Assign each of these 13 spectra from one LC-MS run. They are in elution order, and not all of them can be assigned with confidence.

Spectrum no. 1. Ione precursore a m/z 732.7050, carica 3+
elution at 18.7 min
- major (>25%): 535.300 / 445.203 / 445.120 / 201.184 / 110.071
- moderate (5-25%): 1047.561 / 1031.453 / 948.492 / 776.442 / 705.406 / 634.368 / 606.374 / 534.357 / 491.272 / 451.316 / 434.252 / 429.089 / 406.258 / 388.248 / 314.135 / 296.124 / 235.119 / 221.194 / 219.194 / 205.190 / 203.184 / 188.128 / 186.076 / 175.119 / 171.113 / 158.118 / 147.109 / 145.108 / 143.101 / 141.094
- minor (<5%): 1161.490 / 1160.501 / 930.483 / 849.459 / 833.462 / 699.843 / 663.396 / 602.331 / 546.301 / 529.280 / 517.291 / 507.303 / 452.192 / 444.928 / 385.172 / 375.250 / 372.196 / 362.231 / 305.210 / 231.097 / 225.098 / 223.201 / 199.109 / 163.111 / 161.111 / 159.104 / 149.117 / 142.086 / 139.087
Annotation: 451.316 = y1 | 406.258 = b1 | 535.300 = b2 | 634.368 = b3 | 705.406 = b4 | 776.442 = b5 | 833.462 = b6 | 948.492 = b7 | 699.843 = b11^2 | 534.357 = y2-CH4SO | 663.396 = y3-CH4SO | 849.459 = y5-CH4SO | 1047.561 = y7-CH4SO | 517.291 = b2-H2O | 930.483 = b7-H2O | 507.303 = a2 | 606.374 = a3 | 296.124 = internal PTD-H2O | 314.135 = internal PTD | 385.172 = internal PTDA | 110.071 = Imm-H | 305.210 = intact tag
Interpretation: (+304.21)-TEVAAGDHPTDAEM(+15.99)K(+304.21)
Chance of being right: 99%

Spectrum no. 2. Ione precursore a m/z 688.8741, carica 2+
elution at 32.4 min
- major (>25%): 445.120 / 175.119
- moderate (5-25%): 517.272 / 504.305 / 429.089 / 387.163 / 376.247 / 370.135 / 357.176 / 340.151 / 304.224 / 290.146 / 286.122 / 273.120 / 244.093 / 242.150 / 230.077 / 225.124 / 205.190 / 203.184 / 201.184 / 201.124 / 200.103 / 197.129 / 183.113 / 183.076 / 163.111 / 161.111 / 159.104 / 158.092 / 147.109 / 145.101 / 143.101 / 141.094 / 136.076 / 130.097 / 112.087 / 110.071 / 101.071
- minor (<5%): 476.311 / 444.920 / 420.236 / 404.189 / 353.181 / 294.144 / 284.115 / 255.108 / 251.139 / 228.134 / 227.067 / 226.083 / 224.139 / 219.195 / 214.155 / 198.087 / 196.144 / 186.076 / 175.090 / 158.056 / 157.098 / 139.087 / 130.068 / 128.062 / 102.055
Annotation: 175.119 = y1 | 290.146 = y2 | 404.189 = y3 | 517.272 = y4 | 376.247 = b1 | 504.305 = b2 | 158.092 = y1-NH3 | 273.120 = y2-NH3 | 387.163 = y3-NH3 | 476.311 = a2 | 357.176 = internal VQE | 101.071 = Imm-Q | 102.055 = Imm-E | 112.087 = Imm-R-NH3
Interpretation: (+304.21)-AQVQELNDR
Chance of being right: 50%
Runners-up: (+304.21)-AQLQDLNDR (40%)
Different peptides fit this precursor.

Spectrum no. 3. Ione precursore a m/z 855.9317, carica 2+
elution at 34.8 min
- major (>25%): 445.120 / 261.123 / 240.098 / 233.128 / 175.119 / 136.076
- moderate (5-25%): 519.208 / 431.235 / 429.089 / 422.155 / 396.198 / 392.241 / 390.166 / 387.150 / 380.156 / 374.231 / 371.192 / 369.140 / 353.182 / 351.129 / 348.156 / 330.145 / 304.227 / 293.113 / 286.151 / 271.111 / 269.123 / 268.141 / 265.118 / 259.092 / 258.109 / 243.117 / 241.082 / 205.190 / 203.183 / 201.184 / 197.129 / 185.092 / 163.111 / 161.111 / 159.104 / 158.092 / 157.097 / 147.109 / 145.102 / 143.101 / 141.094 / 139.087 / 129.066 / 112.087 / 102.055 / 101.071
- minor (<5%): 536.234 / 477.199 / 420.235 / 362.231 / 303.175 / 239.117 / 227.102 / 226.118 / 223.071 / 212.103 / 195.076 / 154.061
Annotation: 175.119 = y1 | 303.175 = y2 | 431.235 = y3 | 392.241 = b1 | 158.092 = y1-NH3 | 286.151 = y2-NH3 | 101.071 = Imm-Q | 102.055 = Imm-E | 112.087 = Imm-R-NH3 | 136.076 = Imm-Y
Interpretation: (+304.21)-SPYEEQLEQQR
Chance of being right: 90%

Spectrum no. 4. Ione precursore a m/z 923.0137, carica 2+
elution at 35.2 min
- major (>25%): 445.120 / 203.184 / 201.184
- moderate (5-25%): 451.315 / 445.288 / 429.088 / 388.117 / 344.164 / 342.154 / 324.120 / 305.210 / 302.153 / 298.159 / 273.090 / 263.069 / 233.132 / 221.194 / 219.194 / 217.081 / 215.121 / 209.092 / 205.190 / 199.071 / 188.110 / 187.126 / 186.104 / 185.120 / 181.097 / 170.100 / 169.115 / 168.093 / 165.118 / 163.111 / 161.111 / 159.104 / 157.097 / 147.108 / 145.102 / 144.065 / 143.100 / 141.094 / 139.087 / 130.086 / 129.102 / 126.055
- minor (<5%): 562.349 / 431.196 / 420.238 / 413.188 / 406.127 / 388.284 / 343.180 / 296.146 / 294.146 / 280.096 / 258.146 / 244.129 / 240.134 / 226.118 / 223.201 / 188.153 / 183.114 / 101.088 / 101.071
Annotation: 451.315 = y1 | 420.238 = b1 | 101.071 = Imm-Q | 305.210 = intact tag
Interpretation: (+304.21)-DQTIVDPFSSK(+304.21)
Chance of being right: 60%

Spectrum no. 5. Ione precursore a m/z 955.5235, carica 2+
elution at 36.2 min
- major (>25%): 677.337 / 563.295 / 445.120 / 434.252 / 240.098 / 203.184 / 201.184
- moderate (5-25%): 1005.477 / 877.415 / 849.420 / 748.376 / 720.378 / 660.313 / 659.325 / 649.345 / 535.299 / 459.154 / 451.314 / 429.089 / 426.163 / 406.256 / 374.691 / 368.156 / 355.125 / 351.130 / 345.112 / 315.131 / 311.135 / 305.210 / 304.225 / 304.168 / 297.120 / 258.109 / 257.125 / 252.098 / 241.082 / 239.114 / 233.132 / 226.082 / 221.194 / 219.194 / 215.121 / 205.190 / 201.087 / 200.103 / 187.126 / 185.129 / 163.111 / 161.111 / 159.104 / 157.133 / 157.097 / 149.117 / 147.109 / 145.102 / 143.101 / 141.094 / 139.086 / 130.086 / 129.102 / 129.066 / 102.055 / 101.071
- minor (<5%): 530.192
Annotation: 451.314 = y1 | 434.252 = b1 | 563.295 = b2 | 677.337 = b3 | 748.376 = b4 | 877.415 = b5 | 1005.477 = b6 | 659.325 = b3-H2O | 660.313 = b3-NH3 | 406.256 = a1 | 535.299 = a2 | 649.345 = a3 | 720.378 = a4 | 849.420 = a5 | 297.120 = internal ENA-H2O | 315.131 = internal ENA | 101.071 = Imm-Q | 102.055 = Imm-E | 305.210 = intact tag
Interpretation: (+304.21)-EENAEQQALAAK(+304.21)
Chance of being right: 99%

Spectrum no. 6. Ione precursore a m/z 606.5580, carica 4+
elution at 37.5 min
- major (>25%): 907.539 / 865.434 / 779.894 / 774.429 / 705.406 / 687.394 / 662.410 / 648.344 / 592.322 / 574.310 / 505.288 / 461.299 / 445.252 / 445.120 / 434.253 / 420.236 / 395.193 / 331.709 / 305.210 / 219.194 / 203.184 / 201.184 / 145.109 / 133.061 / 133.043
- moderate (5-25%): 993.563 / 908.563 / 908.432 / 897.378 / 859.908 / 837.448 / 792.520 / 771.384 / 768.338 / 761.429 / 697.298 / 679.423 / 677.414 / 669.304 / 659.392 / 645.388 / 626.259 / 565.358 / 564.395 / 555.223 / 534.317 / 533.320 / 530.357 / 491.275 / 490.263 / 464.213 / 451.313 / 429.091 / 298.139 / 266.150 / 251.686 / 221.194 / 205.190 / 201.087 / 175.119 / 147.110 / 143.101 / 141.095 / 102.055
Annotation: 133.061 = y1 | 565.358 = y2 | 662.410 = y3 | 331.709 = y3^2 | 779.894 = y12^2 | 859.908 = y13^2 | 434.253 = b1 | 505.288 = b2 | 592.322 = b3 | 705.406 = b4 | 865.434 = b5 | 645.388 = y3-NH3 | 774.429 = y4-NH3 | 771.384 = y12-NH3^2 | 574.310 = b3-H2O | 687.394 = b4-H2O | 677.414 = a4 | 837.448 = a5 | 266.150 = internal PPA | 298.139 = internal PAE | 395.193 = internal PPAE | 555.223 = internal PPAEC(+57.02) | 626.259 = internal PPAEC(+57.02)A | 659.392 = internal EPK(+304.21) | 102.055 = Imm-E | 133.043 = Imm-C(cam) | 305.210 = intact tag
Interpretation: (+304.21)-EASLC(+57.02)PPAEC(+57.02)AAAEPK(+304.21)N
Chance of being right: 99%

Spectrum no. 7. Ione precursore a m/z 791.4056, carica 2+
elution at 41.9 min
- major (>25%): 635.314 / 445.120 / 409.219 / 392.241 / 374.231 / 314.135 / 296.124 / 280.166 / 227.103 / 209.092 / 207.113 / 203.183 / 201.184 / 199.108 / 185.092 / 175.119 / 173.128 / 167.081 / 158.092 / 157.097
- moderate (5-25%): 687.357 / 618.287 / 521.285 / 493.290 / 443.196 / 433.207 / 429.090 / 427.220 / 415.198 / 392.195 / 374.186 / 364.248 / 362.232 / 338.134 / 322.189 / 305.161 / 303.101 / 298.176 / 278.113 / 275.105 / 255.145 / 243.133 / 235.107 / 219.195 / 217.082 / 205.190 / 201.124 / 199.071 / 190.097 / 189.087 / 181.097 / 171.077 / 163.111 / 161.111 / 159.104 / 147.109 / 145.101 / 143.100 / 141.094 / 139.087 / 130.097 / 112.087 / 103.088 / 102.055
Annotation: 175.119 = y1 | 322.189 = y2 | 409.219 = y3 | 635.314 = y5 | 392.241 = b1 | 521.285 = b2 | 158.092 = y1-NH3 | 305.161 = y2-NH3 | 392.195 = y3-NH3 | 618.287 = y5-NH3 | 687.357 = b4-H2O | 364.248 = a1 | 493.290 = a2 | 280.166 = internal PSL-H2O | 296.124 = internal EPS-H2O | 298.176 = internal PSL | 314.135 = internal EPS | 427.220 = internal EPSL | 102.055 = Imm-E | 112.087 = Imm-R-NH3
Interpretation: (+304.21)-SEPSLEPESFR
Chance of being right: 99%

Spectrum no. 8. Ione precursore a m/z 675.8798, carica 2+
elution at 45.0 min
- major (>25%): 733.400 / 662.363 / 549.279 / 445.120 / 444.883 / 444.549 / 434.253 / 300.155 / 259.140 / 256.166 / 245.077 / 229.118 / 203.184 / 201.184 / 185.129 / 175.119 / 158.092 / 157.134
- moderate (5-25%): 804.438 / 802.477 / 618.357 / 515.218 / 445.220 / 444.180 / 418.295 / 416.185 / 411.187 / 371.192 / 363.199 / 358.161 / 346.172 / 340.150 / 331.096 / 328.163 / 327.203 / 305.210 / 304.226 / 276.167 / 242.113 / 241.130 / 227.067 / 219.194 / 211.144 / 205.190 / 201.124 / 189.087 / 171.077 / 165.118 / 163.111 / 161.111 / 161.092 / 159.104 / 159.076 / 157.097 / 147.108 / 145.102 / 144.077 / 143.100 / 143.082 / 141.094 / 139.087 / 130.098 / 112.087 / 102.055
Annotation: 175.119 = y1 | 276.167 = y2 | 363.199 = y3 | 618.357 = y6 | 802.477 = y8 | 434.253 = b1 | 549.279 = b2 | 662.363 = b3 | 733.400 = b4 | 804.438 = b5 | 158.092 = y1-NH3 | 259.140 = y2-NH3 | 346.172 = y3-NH3 | 256.166 = internal LAA | 300.155 = internal DLA | 327.203 = internal AALA | 371.192 = internal DLAA | 102.055 = Imm-E | 112.087 = Imm-R-NH3 | 305.210 = intact tag
Interpretation: (+304.21)-EDLAALASTR
Chance of being right: 99%

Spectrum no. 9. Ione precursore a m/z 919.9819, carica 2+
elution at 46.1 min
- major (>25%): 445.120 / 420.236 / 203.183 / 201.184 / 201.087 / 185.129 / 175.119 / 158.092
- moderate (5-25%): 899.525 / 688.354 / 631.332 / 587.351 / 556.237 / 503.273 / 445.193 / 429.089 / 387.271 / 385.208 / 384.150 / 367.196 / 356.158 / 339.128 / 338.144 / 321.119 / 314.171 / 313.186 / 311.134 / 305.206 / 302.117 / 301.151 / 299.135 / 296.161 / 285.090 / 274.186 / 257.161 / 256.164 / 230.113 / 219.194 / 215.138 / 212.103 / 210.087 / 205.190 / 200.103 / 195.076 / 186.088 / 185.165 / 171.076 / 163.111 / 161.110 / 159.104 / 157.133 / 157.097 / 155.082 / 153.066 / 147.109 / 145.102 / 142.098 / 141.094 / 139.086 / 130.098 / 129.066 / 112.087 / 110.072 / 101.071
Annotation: 175.119 = y1 | 274.186 = y2 | 387.271 = y3 | 587.351 = y5 | 899.525 = y8 | 420.236 = b1 | 158.092 = y1-NH3 | 257.161 = y2-NH3 | 503.273 = b2-CH4SO | 631.332 = b3-CH4SO | 688.354 = b4-CH4SO | 256.164 = internal ALA | 296.161 = internal LAE-H2O | 301.151 = internal TQA | 313.186 = internal QAL | 314.171 = internal LAE | 385.208 = internal ALAE | 101.071 = Imm-Q | 112.087 = Imm-R-NH3 | 305.206 = intact tag
Interpretation: (+304.21)-DM(+15.99)QGSTQALAEIVR
Chance of being right: 90%

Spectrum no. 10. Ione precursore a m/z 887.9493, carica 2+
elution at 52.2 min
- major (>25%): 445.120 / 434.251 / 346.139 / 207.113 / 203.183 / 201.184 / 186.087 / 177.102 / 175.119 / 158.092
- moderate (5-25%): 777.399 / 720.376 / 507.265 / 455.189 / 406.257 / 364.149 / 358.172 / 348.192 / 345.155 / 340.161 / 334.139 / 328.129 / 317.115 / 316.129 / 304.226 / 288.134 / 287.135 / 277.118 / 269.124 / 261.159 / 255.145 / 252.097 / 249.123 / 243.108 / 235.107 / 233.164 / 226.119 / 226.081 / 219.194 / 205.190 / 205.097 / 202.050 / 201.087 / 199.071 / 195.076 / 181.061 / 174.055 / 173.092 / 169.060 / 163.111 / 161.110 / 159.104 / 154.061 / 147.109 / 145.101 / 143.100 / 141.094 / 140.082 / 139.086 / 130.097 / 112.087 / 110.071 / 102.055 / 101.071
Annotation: 175.119 = y1 | 434.251 = b1 | 720.376 = b4 | 777.399 = b5 | 158.092 = y1-NH3 | 287.135 = y2-NH3 | 358.172 = y3-NH3 | 406.257 = a1 | 243.108 = internal GQG | 316.129 = internal GFE-H2O | 334.139 = internal GFE | 346.139 = internal FES-H2O | 348.192 = internal SFL | 364.149 = internal FES | 101.071 = Imm-Q | 102.055 = Imm-E | 112.087 = Imm-R-NH3 | 288.134 = y2-NH3 isotope
Interpretation: (+304.21)-ETGQGFESFLAER
Chance of being right: 90%

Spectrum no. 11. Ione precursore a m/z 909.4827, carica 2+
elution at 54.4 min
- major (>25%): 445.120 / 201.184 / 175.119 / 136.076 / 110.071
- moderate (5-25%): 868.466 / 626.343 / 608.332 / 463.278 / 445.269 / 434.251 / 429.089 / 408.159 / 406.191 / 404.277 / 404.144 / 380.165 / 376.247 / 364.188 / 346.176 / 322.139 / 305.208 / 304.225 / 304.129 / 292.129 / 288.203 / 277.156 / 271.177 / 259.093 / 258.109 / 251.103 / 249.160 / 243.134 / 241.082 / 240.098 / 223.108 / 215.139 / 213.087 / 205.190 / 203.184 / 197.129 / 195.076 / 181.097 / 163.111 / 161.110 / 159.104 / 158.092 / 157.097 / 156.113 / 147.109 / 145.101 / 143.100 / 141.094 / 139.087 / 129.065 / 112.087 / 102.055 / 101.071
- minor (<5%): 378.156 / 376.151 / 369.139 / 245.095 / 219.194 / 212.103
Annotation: 175.119 = y1 | 288.203 = y2 | 376.247 = b1 | 463.278 = b2 | 626.343 = b3 | 868.466 = b5 | 158.092 = y1-NH3 | 271.177 = y2-NH3 | 445.269 = b2-H2O | 608.332 = b3-H2O | 346.176 = internal SYL-H2O | 364.188 = internal SYL | 406.191 = internal YLE | 101.071 = Imm-Q | 102.055 = Imm-E | 112.087 = Imm-R-NH3 | 136.076 = Imm-Y | 305.208 = intact tag
Interpretation: (+304.21)-ASYLEIYQEEIR
Chance of being right: 99%

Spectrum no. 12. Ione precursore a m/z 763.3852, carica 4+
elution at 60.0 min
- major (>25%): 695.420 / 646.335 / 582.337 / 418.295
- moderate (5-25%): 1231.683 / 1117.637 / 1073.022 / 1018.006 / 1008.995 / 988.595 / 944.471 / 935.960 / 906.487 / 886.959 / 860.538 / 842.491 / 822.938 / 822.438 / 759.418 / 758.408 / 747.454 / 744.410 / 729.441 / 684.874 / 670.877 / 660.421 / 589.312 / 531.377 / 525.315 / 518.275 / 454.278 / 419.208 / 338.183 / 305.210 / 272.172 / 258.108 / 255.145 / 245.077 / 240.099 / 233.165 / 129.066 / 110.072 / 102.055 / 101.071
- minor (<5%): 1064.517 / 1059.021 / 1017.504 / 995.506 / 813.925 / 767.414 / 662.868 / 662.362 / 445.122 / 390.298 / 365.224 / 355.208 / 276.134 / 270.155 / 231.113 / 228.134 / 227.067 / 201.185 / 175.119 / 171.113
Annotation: 175.119 = y1 | 272.172 = y2 | 419.208 = y3 | 518.275 = y4 | 589.312 = y5 | 646.335 = y6 | 759.418 = y7 | 906.487 = y8 | 418.295 = b1 | 531.377 = b2 | 660.421 = b3 | 747.454 = b4 | 860.538 = b5 | 988.595 = b6 | 1117.637 = b7 | 1231.683 = b8 | 684.874 = b9^2 | 758.408 = b10^2 | 822.438 = b11^2 | 886.959 = b12^2 | 944.471 = b13^2 | 1008.995 = b14^2 | 1073.022 = b15^2 | 255.145 = y2-NH3 | 355.208 = y3-CH4SO | 454.278 = y4-CH4SO | 525.315 = y5-CH4SO | 582.337 = y6-CH4SO | 695.420 = y7-CH4SO | 842.491 = y8-CH4SO | 729.441 = b4-H2O | 813.925 = b11-NH3^2 | 935.960 = b13-NH3^2 | 1064.517 = b15-NH3^2 | 390.298 = a1 | 1017.504 = parent^3 | 129.066 = internal GA | 171.113 = internal LG | 227.067 = internal ED-H2O | 228.134 = internal GAV | 240.099 = internal QE-H2O | 245.077 = internal ED | 258.108 = internal QE | 276.134 = internal FQ | 101.071 = Imm-Q | 102.055 = Imm-E | 110.072 = Imm-H | 305.210 = intact tag | 822.938 = b11^2 isotope
Interpretation: (+304.21)-LLESLQENHFQEDEQFLGAVM(+15.99)PR
Chance of being right: 99%

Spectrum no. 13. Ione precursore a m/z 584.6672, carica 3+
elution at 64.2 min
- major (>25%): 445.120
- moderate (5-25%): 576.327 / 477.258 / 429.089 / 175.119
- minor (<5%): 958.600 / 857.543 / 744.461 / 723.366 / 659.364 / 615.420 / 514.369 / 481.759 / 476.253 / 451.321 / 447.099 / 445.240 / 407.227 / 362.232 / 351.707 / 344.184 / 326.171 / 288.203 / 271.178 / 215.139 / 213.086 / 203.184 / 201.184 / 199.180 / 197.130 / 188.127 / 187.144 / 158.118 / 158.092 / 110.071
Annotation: 175.119 = y1 | 288.203 = y2 | 514.369 = y4 | 615.420 = y5 | 744.461 = y6 | 857.543 = y7 | 958.600 = y8 | 362.232 = b1 | 477.258 = b2 | 576.327 = b3 | 723.366 = b4 | 158.092 = y1-NH3 | 271.178 = y2-NH3 | 659.364 = b4-CH4SO | 326.171 = internal TLE-H2O | 344.184 = internal TLE
Interpretation: (+304.21)-GDVM(+15.99)ATLETLLLR
Chance of being right: 99%

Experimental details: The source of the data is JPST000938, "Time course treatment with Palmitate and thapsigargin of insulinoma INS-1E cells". Sample species: Rattus rattus. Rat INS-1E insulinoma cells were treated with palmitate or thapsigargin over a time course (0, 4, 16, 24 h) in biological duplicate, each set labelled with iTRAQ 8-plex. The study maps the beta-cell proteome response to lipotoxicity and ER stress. Experimental condition: material: INS-1E insulinoma cells; strain: INS-1E. Enzymatic digestion was performed using trypsin. Instrument = LTQ Orbitrap Velos; fragmentation = HCD.